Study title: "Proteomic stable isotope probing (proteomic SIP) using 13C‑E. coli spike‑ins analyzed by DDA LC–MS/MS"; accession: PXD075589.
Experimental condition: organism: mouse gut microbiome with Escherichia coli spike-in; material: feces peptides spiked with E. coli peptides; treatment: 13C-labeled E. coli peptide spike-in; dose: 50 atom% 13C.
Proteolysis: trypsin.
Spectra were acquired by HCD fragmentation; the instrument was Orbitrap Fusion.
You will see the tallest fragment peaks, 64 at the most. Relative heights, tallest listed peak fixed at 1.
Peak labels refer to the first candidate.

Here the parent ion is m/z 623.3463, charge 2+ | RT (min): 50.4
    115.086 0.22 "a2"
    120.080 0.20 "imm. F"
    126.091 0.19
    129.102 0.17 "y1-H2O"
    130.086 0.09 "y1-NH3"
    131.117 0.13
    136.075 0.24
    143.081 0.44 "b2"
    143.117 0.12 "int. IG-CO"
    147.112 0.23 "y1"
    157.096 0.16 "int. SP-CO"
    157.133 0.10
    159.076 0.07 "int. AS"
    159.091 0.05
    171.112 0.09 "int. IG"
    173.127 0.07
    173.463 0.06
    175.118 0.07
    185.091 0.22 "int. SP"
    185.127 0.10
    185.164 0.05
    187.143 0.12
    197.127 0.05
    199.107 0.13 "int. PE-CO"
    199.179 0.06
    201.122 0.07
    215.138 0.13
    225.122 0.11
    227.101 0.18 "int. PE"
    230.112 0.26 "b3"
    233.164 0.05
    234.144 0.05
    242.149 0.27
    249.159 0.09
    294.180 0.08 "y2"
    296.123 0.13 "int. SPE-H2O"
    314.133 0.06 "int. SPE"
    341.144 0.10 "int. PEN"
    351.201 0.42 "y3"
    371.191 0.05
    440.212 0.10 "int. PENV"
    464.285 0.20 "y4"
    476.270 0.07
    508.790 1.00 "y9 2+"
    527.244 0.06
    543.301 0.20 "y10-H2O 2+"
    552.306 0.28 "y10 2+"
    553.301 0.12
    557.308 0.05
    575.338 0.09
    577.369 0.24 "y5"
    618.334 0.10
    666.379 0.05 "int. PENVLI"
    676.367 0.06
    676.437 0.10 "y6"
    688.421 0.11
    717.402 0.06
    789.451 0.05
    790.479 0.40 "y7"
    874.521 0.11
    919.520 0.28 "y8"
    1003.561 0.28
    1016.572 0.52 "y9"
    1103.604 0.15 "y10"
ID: AASPENVLIGFK (confidence 0.99)
Modifications: none; Mass error: +1.3 ppm; Intensity explained: 68%; Cleavages seen: 10 of 11; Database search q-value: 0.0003; Residues whose order the peaks leave open: none
Probably co-isolated: LQESVIVEISK/2 at m/z 622.86, with y2 234.144 | b2 242.149 | b3 371.191 | y4 476.270 | y5 575.338 | y6 688.421 | y8 874.521 | y9 1003.561